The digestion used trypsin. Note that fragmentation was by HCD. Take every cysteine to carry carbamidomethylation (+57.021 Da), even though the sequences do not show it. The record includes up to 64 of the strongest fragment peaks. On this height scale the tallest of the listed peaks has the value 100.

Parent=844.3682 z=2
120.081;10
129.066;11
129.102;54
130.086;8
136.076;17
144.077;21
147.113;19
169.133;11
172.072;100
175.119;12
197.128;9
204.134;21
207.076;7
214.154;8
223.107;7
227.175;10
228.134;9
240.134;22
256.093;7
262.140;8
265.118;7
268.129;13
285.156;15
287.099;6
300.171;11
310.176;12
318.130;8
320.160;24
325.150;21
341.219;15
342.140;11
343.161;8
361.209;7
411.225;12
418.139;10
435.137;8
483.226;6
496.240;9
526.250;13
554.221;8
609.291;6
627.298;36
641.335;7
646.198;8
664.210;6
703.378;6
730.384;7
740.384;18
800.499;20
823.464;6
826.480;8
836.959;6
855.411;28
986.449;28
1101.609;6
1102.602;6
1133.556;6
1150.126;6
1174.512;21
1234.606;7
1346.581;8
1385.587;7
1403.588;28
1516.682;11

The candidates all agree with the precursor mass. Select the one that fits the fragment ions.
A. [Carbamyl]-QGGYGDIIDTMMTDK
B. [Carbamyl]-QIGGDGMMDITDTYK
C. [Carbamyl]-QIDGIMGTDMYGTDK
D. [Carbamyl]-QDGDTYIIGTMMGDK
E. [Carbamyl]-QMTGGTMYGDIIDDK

Option B, [Carbamyl]-QIGGDGMMDITDTYK.

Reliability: 99%
Annotation: 172.07 = b1, 129.10 = y1-H2O, 627.30 = y5, 986.45 = y8, 855.41 = y7, 1403.59 = y13, 1174.51 = y10, 325.15 = b3-NH3, 144.08 = a1, 147.11 = y1, 740.38 = y6, 136.08 = imm(Y), 285.16 = b2, 268.13 = b2-NH3, 526.25 = y4, 310.18 = y2, 411.23 = y3, 228.13 = int IGG, 343.16 = int IGGD, 554.22 = b6-NH3, 318.13 = int TDT, 435.14 = int DGMM, 130.09 = y1-NH3, 265.12 = int TY, 609.29 = y5-H2O, 287.10 = int GGDG